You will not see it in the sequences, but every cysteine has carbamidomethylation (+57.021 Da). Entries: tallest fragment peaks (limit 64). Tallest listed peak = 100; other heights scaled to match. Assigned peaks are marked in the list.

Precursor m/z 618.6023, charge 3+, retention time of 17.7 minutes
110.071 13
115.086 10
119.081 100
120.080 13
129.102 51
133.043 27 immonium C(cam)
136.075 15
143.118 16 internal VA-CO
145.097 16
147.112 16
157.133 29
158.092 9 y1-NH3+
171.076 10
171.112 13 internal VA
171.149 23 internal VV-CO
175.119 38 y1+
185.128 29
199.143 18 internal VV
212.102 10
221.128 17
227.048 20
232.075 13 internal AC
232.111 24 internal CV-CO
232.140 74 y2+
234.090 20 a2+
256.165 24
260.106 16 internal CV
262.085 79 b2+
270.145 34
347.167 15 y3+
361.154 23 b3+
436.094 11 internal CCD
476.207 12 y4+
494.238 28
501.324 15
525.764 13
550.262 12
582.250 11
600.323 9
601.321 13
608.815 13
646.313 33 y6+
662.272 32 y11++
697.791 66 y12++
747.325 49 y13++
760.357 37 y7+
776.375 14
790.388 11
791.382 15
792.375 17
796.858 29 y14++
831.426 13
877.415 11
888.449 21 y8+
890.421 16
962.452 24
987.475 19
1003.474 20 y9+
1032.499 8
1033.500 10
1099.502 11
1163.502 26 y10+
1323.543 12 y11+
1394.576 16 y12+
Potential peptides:
1) TCVVACCDKNGLEDGR (confident)
Molecular formula: C71H120N24O28S3
Calculated monoisotopic mass: 1852.7866 Da
Mass error: -0.8 ppm
Bond coverage: 13 of 15
Measured neutral mass: 1852.785 Da
Stretches of unproven order: T1-C2, G11-L12

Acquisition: Conditions of this sample: organism: human gut metagenome; material: feces (ex vivo cultured gut microbiota). Enzymatic digestion was performed using trypsin. Instrument and fragmentation method: Orbitrap Exploris 480, HCD.